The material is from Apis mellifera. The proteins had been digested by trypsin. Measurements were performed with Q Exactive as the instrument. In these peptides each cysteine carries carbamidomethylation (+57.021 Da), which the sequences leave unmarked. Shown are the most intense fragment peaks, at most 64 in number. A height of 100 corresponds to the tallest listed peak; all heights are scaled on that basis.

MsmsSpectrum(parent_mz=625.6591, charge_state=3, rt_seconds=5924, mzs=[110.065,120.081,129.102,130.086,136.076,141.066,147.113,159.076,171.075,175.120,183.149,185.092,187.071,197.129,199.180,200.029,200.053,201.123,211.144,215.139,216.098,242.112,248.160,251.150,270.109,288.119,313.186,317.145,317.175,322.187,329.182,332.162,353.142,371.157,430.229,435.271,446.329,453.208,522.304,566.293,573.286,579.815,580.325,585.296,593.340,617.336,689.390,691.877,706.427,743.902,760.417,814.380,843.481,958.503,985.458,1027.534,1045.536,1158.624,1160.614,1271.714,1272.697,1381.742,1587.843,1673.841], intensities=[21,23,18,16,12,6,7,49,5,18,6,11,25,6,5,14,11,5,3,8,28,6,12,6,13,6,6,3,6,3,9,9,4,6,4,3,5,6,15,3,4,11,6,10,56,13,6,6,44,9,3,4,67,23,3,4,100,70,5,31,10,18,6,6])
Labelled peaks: 175.120: y1; 322.187: y2; 435.271: y3; 522.304: y4; 593.340: y5; 706.427: y6; 843.481: y7; 958.503: y8; 1045.536: y9; 1158.624: y10; 579.815: y10++; 1271.714: y11; 743.902: y13++; 1587.843: y14; 187.071: b2; 288.119: b3; 689.390: y6-NH3; 1027.534: y9-H2O; 1381.742: y12-H2O; 691.877: y12-NH3++; 270.109: b3-H2O; 371.157: b4-H2O; 159.076: a2; 201.123: internal LS; 216.098: internal SQ; 251.150: internal HL; 317.145: internal TSQ; 329.182: internal SQI; 430.229: internal TSQI; 453.208: internal LSDH; 120.081: immonium F
Peptide call: DATTSQILSDHLASLFR 99%
PTMs: none
Bond coverage: 14 of 16
Precursor neutral mass: 1873.955 Da